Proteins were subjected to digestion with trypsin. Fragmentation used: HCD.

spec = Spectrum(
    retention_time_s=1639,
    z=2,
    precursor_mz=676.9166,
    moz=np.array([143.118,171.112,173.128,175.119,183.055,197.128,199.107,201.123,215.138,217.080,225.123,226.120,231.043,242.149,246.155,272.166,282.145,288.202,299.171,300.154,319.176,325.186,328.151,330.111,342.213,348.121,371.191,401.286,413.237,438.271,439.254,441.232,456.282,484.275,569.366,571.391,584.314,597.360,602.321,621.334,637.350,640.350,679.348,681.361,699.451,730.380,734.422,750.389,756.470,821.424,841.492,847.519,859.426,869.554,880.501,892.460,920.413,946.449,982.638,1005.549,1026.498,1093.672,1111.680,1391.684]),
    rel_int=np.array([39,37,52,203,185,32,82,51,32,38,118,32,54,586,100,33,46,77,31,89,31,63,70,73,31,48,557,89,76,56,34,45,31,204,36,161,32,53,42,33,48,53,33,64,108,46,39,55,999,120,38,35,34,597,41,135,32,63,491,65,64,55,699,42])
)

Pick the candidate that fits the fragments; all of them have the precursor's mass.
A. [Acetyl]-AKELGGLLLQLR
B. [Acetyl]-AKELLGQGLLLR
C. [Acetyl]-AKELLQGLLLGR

Which one? B, [Acetyl]-AKELLGQGLLLR. In terms of matched b and y ions, the counts are 8 for A, 13 for B and 10 for C.

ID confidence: 98%
Ions assigned:
143.118	int. LG-CO
171.112	int. LG
175.119	y1+
225.123	b2-NH3+
242.149	b2+
288.202	y2+
299.171	int. LGQ
371.191	b3+
401.286	y3+
413.237	int. ELLG
456.282	a4+
484.275	b4+
569.366	a5+
571.391	y5+
597.360	b5+
637.350	b6-NH3+
699.451	y6+
756.470	y7+
869.554	y8+
982.638	y9+
1093.672	y10-H2O+
1111.680	y10+